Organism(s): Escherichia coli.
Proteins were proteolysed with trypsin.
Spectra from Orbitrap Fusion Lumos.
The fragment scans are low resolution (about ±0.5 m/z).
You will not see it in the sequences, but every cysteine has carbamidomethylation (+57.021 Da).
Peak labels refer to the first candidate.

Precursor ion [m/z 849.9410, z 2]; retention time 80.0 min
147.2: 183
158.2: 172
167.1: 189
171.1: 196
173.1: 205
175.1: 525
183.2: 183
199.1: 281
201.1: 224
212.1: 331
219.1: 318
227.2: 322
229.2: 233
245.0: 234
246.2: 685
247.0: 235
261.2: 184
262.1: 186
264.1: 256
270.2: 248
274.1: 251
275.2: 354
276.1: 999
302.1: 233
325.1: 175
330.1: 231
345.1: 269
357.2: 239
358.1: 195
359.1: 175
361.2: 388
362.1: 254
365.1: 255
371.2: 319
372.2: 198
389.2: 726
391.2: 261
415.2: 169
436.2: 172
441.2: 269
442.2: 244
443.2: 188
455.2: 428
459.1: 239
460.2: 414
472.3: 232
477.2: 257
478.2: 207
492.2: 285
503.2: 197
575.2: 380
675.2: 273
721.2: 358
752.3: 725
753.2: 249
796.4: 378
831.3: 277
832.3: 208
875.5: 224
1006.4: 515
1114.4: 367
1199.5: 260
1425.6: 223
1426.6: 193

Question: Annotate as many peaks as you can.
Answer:
* 175.1 = y1 +R
* 246.2 = y2 +A
* 472.3 = y4 +PE
* 796.4 = y7 +PNL
* 1006.4 = y9 +PI
* 365.1 = b3 +FGC
* 436.2 = b4 +A
* 1114.4 = b10
* 158.2 = y1-NH3
* 229.2 = y2-NH3
* 357.2 = y3-H2O
* 675.2 = b6-H2O
* 875.5 = a8
* 455.2 = y8 2+ or y4-NH3

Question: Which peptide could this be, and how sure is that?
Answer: FGCATRPIPNLPEAR, near certain

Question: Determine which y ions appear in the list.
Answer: y1, y2, y4, y7 and y9.

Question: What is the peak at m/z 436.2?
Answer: What appears at m/z 436.2 is b4, namely the first 4 residues (FGCA), charge 1+.

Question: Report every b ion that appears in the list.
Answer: b3, b4 and b10.

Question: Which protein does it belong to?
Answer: Ribonuclease I (rna, P21338), residues 101 to 115.